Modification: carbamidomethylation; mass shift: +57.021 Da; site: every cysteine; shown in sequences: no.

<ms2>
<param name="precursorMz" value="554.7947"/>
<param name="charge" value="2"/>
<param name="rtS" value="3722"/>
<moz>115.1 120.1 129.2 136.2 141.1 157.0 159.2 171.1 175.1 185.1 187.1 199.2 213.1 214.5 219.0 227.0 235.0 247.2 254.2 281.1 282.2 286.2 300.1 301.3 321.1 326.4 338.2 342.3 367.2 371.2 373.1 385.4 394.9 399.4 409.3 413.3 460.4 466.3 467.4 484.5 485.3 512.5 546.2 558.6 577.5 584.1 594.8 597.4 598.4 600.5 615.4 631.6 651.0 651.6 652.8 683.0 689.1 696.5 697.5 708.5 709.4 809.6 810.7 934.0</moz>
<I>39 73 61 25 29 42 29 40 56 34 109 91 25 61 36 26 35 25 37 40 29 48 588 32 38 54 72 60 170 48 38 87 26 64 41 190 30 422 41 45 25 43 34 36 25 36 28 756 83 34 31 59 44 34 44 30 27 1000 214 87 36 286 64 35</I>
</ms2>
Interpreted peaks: 136.2: immonium Y, 159.2: a2, 175.1: y1, 187.1: b2, 300.1: b3, 338.2: y2, 385.4: a4, 409.3: y3, 413.3: b4, 466.3: y4, 467.4: y4 isotope, 512.5: b5, 597.4: y5, 598.4: y5 isotope, 696.5: y6, 697.5: y6 isotope, 809.6: y7, 810.7: y7 isotope
Proposed peptide: ADLIVMGAYR
Confidence: likely, 80%
Other possibilities: ADLLVMGAYR - long shot, 20%
The I/L forms fit the peaks equally well.

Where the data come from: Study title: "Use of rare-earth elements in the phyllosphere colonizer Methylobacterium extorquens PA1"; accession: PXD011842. The sample was taken from Methylorubrum extorquens PA1. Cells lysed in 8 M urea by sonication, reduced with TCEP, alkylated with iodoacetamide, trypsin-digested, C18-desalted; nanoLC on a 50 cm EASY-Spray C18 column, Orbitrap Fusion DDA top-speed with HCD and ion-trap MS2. Proteins were cut into peptides with trypsin. MS/MS on Orbitrap Fusion, fragmentation by HCD. Low-resolution MS/MS; allow 0.5 m/z on fragment masses.